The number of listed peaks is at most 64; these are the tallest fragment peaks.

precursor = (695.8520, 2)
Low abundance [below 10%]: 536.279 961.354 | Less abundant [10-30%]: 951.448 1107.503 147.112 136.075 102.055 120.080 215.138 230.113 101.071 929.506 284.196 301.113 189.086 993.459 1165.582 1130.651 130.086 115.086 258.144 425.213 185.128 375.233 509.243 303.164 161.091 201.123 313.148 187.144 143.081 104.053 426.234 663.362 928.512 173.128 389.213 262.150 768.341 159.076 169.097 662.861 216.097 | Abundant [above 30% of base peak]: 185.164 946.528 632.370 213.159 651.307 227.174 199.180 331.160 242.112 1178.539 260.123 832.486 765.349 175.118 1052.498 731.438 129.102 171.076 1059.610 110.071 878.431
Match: VLANDLNPESYR [confident, 99%]
Chemical formula: C60H95N17O21
Theoretical neutral mass: 1389.6888 Da
Intensity explained: 30%
Cleavages seen: 8 of 11
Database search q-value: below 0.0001
Taxon: Sparus aurata
Measured neutral mass: 1389.689 Da
Fragment ions: 185.16 = a2; 213.16 = b2; 651.31 = y5; 1178.54 = y10; 765.35 = y6; 175.12 = y1; 878.43 = y7; 1107.50 = y9; 136.08 = immonium Y; 102.06 = immonium E; 284.20 = b3; 301.11 = internal-AND; 993.46 = y8; 425.21 = y3
Likely co-fragmented peptide: TSAALNTVGTVISR, 2+, precursor 695.39. Ions: 189.09 = b2; 260.12 = b3; 262.15 = y2; 331.16 = b4; 375.23 = y3; 632.37 = y6; 731.44 = y7; 832.49 = y8; 946.53 = y9; 1059.61 = y10; 1130.65 = y11

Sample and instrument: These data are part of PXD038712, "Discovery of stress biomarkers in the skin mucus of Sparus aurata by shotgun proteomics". The origin of the sample is Sparus aurata. Gilthead seabream were exposed to mild and more intense levels of different stressors (overcrowding, repeated net-handling, hypoxia) in triplicate tanks, with four fish per tank sampled. Skin mucus proteomes were profiled by shotgun proteomics to find minimally invasive stress biomarkers and stress-related pathway changes. The sample: material: skin mucus; treatment: hypoxia. The proteins were cleaved with trypsin. Note that the instrument was Q Exactive.